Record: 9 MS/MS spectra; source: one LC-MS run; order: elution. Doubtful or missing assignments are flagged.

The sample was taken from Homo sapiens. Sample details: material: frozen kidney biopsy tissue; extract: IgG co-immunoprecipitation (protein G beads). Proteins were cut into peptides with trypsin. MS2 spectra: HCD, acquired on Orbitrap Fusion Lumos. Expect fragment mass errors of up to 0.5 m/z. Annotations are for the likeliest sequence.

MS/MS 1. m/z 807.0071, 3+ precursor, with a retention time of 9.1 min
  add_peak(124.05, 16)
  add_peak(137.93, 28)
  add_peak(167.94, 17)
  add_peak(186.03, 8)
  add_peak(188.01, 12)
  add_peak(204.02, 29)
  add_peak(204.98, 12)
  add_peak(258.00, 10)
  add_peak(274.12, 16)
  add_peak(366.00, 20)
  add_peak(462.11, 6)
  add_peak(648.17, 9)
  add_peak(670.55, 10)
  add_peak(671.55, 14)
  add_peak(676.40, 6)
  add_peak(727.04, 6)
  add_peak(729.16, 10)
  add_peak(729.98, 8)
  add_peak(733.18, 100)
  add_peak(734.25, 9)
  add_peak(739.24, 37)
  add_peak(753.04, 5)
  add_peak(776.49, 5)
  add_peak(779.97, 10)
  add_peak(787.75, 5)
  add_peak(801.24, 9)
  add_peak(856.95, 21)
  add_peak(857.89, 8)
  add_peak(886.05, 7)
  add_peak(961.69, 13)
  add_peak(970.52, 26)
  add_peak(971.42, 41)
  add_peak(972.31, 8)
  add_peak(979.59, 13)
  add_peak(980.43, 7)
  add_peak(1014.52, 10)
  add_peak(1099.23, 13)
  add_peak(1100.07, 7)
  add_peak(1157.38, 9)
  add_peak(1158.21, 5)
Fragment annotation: 462.11 y(4); 961.69 y(17) 2+; 886.05 b(15) 2+; 739.24 b(6)-H2O
Likeliest peptide: NGYC[+57.0215]VYEETGEFM[+15.9949]SSNASEVK via the M+2 peak
Posterior probability: 30%
Close rivals: anything else, 70%

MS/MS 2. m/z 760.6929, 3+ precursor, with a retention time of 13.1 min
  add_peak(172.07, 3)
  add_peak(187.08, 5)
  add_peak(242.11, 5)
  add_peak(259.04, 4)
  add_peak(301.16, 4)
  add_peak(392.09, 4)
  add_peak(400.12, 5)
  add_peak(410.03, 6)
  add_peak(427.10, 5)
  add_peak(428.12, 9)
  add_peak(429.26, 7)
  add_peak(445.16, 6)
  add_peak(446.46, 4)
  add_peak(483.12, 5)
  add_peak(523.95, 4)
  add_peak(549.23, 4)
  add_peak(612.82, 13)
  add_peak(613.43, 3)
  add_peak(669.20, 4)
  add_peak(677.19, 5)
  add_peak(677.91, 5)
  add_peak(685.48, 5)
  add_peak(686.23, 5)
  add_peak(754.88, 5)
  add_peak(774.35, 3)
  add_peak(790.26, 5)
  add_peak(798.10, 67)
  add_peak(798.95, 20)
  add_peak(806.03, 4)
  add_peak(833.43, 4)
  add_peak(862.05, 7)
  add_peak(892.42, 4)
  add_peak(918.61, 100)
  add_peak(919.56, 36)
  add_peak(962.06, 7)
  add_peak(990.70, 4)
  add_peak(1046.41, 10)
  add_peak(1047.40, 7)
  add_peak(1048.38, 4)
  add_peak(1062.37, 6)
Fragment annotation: no ion series assigned
Likeliest peptide: no reliable match

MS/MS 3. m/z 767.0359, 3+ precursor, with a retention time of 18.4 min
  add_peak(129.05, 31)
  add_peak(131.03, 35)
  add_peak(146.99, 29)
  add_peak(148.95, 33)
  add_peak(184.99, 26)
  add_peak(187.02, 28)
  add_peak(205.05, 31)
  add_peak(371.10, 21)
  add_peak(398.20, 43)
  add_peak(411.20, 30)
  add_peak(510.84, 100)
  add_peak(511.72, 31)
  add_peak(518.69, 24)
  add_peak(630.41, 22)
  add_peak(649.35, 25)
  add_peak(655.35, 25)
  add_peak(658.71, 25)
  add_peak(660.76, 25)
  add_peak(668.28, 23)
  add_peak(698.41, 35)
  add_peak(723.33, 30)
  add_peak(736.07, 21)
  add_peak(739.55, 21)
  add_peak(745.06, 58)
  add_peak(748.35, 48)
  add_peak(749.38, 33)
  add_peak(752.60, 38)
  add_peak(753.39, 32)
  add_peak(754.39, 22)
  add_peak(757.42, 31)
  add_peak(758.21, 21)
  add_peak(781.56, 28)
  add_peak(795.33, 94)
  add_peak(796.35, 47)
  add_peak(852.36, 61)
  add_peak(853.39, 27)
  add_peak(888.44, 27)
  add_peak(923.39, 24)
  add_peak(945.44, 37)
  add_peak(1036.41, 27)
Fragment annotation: 146.99 y(1); 698.41 y(7); 795.33 y(8); 398.20 y(8) 2+; 852.36 y(9); 923.39 y(10); 510.84 y(11) 2+; 745.06 y(17) 2+; 187.02 b(2); 752.60 b(19) 2+; 129.05 y(1)-H2O; 796.35 y(8) isotope; 853.39 y(9) isotope
Likeliest peptide: GEGGP[+15.9949]P[+15.9949]GVAGPP[+15.9949]GGSGPAGPP[+15.9949]GPQGVK
Posterior probability: 20%
Close rivals: GEGGPP[+15.9949]GVAGPP[+15.9949]GGSGP[+15.9949]AGPP[+15.9949]GPQGVK, 10%; anything else, 70%
The doubt is over which residue is modified.

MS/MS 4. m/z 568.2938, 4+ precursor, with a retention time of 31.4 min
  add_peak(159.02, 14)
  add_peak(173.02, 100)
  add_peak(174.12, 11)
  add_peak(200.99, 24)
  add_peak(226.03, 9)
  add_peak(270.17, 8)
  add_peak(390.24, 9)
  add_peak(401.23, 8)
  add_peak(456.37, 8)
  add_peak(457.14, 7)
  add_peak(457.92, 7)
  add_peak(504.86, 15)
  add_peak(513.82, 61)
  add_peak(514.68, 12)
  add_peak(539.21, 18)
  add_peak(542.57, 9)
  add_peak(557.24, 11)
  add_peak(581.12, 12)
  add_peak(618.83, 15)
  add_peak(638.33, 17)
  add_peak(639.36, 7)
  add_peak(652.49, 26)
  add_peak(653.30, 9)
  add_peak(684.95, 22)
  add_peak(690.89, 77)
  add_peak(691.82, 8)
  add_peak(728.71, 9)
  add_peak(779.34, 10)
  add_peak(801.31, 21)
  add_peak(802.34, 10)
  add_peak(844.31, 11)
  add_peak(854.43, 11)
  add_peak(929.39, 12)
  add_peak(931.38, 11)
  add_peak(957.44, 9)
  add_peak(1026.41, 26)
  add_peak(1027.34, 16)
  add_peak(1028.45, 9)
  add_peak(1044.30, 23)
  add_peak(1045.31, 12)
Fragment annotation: 539.21 y(4); 638.33 y(5); 929.39 y(7); 1026.41 y(8); 557.24 y(9) 2+; 542.57 y(13) 3+; 581.12 y(14) 3+; 618.83 y(15) 3+; 652.49 y(16) 3+; 690.89 y(17) 3+; 200.99 b(2); 1044.30 b(9); 173.02 a(2); 401.23 b(7) 2+ or y(6) 2+; 513.82 y(8) 2+ or b(9)-H2O 2+; 801.31 y(6) or b(7); 639.36 y(5) isotope; 1027.34 y(8) isotope; 1045.31 b(9) isotope
Likeliest peptide: SLDTLDRDQLSPQYVHNLR
Posterior probability: 99%

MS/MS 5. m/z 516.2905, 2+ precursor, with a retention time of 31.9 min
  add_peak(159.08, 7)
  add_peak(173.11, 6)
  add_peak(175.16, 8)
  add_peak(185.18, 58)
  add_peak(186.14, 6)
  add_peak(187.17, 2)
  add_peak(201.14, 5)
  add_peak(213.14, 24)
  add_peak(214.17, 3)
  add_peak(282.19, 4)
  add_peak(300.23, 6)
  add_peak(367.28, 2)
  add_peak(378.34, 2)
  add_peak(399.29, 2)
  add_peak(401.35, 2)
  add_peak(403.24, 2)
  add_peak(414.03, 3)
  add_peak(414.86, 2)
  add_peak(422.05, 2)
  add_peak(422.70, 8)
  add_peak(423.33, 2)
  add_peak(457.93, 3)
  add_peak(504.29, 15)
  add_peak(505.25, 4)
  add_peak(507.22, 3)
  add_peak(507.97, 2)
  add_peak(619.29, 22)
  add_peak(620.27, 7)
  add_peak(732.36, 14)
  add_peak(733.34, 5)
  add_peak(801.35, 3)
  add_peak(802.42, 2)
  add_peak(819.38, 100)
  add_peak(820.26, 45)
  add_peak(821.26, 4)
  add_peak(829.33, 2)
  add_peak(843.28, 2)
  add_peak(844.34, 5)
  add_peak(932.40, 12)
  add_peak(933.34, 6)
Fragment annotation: 175.16 y(1); 403.24 y(3); 504.29 y(4); 619.29 y(5); 732.36 y(6); 819.38 y(7); 932.40 y(8); 213.14 b(2); 300.23 b(3); 801.35 y(7)-H2O; 282.19 b(3)-H2O; 185.18 a(2); 507.22 precursor-H2O 2+; 505.25 y(4) isotope; 620.27 y(5) isotope; 733.34 y(6) isotope; 820.26 y(7) isotope; 933.34 y(8) isotope
Likeliest peptide: VLSLDTLDR
Posterior probability: 99%

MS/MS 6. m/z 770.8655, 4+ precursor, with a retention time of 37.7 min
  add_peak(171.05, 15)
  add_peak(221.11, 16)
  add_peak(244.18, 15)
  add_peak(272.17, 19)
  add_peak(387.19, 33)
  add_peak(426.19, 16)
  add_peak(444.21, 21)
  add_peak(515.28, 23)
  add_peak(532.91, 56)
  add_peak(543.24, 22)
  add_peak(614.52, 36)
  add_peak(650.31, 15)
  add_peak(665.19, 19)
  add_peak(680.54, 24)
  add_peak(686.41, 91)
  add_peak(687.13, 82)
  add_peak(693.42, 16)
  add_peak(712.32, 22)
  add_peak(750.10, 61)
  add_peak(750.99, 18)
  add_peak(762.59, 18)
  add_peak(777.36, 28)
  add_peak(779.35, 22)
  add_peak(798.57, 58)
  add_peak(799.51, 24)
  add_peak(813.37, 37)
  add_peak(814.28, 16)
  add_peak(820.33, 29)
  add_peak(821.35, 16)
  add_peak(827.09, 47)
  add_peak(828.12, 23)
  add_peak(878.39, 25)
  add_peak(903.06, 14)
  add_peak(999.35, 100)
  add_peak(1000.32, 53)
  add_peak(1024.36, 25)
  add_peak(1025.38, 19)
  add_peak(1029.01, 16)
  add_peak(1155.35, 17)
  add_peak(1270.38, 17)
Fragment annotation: 614.52 y(11) 2+; 665.19 y(12) 2+; 693.42 y(13) 2+; 750.10 y(14) 2+; 798.57 y(15) 2+; 532.91 y(15) 3+; 827.09 y(16) 2+; 1029.01 y(20) 2+; 686.41 y(20) 3+; 903.06 y(27) 3+; 1024.36 b(11); 444.21 a(5); 1025.38 b(11) isotope
Likeliest peptide: GFP[+15.9949]GPPGP[+15.9949]DGLP[+15.9949]GSM[+15.9949]GPP[+15.9949]GTPSVDHGFLVTR
Posterior probability: 35%
Close rivals: anything else, 65%

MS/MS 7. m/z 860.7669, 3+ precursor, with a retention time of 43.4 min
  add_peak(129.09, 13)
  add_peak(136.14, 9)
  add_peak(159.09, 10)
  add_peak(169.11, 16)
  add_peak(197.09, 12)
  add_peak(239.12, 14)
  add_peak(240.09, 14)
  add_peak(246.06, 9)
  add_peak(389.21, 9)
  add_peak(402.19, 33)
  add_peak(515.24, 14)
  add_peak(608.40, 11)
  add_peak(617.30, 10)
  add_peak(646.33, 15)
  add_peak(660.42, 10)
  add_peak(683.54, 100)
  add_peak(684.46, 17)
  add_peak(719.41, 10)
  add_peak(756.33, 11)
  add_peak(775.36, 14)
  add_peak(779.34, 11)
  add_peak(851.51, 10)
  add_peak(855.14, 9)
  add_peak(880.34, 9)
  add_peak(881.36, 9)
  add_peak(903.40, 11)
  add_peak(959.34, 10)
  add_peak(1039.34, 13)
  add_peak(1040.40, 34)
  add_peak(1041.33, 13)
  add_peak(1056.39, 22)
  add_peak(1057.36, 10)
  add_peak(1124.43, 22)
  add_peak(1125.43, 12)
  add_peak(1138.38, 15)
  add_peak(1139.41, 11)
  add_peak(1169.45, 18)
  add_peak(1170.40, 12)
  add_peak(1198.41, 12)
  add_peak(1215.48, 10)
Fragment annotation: 402.19 y(4); 515.24 y(5); 646.33 y(6); 775.36 y(7); 903.40 y(8); 1040.40 y(9); 683.54 y(12) 2+; 1056.39 y(19) 2+; 129.09 b(2) 2+; 1215.48 b(11); 608.40 b(11) 2+; 239.12 b(2)-H2O; 1041.33 y(9) isotope
Likeliest peptide: QKPDGVFQEDAP[+15.9949]VIHQEMIGGLR
Posterior probability: 35%
Close rivals: anything else, 65%

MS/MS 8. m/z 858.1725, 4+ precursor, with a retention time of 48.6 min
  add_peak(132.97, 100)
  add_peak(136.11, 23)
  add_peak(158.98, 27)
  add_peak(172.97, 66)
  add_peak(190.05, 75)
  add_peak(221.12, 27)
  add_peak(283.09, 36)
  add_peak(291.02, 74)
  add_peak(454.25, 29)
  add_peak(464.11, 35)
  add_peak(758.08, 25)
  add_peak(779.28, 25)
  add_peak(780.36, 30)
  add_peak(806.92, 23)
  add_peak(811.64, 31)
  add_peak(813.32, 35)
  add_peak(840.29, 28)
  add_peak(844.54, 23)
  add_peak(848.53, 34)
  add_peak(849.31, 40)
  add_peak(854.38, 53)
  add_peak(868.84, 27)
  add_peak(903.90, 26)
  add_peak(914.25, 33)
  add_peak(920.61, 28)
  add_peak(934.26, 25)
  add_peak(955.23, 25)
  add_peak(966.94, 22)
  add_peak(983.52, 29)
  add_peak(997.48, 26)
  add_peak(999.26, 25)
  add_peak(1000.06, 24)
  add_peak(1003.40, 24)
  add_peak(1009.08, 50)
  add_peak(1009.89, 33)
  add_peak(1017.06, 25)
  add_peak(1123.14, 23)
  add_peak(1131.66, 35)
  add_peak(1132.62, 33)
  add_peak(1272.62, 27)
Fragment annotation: no ion series assigned
Likeliest peptide: no confident match

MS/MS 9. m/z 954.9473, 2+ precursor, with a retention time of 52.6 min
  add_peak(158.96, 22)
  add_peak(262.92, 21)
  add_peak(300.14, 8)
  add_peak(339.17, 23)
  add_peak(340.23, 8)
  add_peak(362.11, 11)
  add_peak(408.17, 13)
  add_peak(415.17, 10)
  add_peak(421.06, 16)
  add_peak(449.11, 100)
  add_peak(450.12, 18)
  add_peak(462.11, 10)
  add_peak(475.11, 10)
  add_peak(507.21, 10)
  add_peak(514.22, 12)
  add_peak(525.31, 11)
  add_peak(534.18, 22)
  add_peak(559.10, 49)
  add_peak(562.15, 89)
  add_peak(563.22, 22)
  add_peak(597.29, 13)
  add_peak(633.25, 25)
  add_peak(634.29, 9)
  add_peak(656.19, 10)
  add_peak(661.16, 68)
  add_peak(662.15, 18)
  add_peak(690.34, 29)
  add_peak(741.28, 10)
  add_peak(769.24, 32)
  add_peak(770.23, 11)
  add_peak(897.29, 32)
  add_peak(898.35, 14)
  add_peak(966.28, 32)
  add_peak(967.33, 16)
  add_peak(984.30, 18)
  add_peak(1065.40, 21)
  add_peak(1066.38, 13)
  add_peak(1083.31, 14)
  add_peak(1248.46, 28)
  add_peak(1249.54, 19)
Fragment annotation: 690.34 y(6); 1248.46 y(11); 262.92 b(2); 449.11 b(3); 562.15 b(4); 661.16 b(5); 462.11 y(4)-H2O; 741.28 b(6)-NH3; 421.06 a(3); 534.18 a(4); 633.25 a(5); 158.96 Imm-W; 450.12 b(3) isotope; 563.22 b(4) isotope; 662.15 b(5) isotope; 1249.54 y(11) isotope
Likeliest peptide: M[+15.9949]DWLVPATC[+57.0215]EPIQSVF
Posterior probability: 85%
Close rivals: MDW[+15.9949]LVPATC[+57.0215]EPIQSVF, 5%
The doubt is over which residue is modified.